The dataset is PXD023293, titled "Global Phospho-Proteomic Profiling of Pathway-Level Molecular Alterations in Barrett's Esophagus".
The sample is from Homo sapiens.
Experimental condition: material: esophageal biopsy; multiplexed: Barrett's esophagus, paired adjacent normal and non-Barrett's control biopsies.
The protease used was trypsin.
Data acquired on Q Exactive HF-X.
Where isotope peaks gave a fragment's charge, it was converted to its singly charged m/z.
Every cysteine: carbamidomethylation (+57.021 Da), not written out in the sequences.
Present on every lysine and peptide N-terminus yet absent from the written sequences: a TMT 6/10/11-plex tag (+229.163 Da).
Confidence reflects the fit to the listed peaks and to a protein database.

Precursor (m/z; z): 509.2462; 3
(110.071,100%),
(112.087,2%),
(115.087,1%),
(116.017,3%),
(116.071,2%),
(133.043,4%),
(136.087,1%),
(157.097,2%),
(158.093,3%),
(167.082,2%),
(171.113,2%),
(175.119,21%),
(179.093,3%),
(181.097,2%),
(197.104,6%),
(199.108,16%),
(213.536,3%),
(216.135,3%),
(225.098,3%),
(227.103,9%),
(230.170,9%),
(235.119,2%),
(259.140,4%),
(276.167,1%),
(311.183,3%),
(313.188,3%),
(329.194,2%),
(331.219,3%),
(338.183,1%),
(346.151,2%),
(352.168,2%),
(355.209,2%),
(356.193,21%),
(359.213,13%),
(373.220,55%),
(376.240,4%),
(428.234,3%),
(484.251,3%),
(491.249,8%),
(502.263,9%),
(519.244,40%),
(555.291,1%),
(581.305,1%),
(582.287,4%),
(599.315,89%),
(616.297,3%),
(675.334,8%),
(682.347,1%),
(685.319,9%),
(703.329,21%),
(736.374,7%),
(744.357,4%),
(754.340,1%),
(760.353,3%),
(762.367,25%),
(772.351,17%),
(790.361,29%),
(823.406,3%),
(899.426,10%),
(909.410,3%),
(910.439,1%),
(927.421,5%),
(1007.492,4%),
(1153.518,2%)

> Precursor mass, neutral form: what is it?
Neutral mass = 3 × (m/z − 1.00728) = 1524.717 Da.

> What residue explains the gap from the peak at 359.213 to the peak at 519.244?
The distance between the peaks is 160.031, which fits the residue mass of cysteine (C) with carbamidomethylation, 160.031.

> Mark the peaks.
  175.119 y1 +R
  276.167 y2 +T
  373.220 y3 +P
  502.263 y4 +E
  599.315 y5 +P
  736.374 y6 +H
  823.406 y7 +S
  910.439 y8 +S
  1007.492 y9 +P
  359.213 b1 +E
  519.244 b2 +C
  616.297 b3 +P
  703.329 b4 +S
  790.361 b5 +S
  927.421 b6 +H
  1153.518 b8 +PE
  158.093 y1-NH3
  259.140 y2-NH3
  355.209 y3-H2O
  356.193 y3-NH3
  484.251 y4-H2O
  581.305 y5-H2O
  582.287 y5-NH3
  685.319 b4-H2O
  772.351 b5-H2O
  909.410 b6-H2O
  331.219 a1
  491.249 a2
  675.334 a4
  762.367 a5
  899.426 a6
  171.113 PT-CO internal
  181.097 PT-H2O internal
  197.104 SH-CO internal
  199.108 PT internal
  225.098 SH internal
  227.103 PE internal
  235.119 HP internal
  110.071 immonium H
  112.087 immonium R-NH3
  133.043 immonium C(cam)
  230.170 cleaved tag

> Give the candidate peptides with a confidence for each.
ECPSSHPEPTR
Confidence: confident, 99%
Other candidates: n/a

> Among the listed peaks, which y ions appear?
y1, y2, y3, y4, y5, y6, y7, y8 and y9.

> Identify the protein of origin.
Phosphatidylinositol 4-phosphate 3-kinase C2 domain-containing subunit alpha (PIK3C2A, O00443), residues 12 to 22.

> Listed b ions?
b1, b2, b3, b4, b5, b6 and b8.

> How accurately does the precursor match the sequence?
The calculated m/z equals 509.2471; accordingly, the error equals -1.7 ppm.